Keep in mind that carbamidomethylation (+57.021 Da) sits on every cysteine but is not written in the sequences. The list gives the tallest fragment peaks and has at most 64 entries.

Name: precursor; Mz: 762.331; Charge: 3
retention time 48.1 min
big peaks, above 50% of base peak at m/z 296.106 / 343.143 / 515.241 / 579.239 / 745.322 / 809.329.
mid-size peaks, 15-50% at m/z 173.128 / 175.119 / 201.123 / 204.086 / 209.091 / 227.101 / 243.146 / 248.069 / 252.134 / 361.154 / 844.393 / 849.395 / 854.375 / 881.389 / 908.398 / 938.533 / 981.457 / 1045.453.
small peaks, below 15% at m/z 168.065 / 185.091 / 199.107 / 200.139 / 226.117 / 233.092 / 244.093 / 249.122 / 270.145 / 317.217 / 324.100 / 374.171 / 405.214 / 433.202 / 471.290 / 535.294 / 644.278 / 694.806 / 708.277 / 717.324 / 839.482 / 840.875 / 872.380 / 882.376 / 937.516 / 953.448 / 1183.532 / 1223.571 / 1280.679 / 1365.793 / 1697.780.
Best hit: LSCYPEFTNQHVTEPM(ox)CR (prob. 99%)
Modified residues: oxidation on M16; Theoretical neutral mass: 2283.9711 Da; Backbone bonds with an ion: 11 of 17; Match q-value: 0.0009; Protein: Maltase (DPMN_083432, A0A9D3Y8W0); Location: 1937-1954; Protein's organism: Dreissena polymorpha; Precursor neutral mass: 2283.971 Da; Order not fixed by the main ion series: L1-S2, P5-F7, N9-Q10, P15-C17
Explained peaks: {"b3-H2O": 343.143, "y4": 579.239, "y4-CH4SO": 515.241, "y6": 809.329, "y8-CH4SO": 981.457, "y7-CH4SO": 844.393, "y1": 175.119, "y14(2+)": 881.389, "y14-CH4SO(2+)": 849.395, "y7": 908.398, "b3": 361.154, "y8": 1045.453, "b2": 201.123, "a2": 173.128, "int(PEF)": 374.171, "y14-H2O(2+)": 872.380, "int(PEFTNQ)": 717.324, "y14-CH4SO": 1697.780, "y11(2+)": 694.806, "y10(2+)": 644.278, "y5": 708.277}

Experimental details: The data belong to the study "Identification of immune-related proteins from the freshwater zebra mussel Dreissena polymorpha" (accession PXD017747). The sample originates from Dreissena polymorpha. The sample was digested using trypsin. Tandem mass spectra were obtained on Q Exactive HF.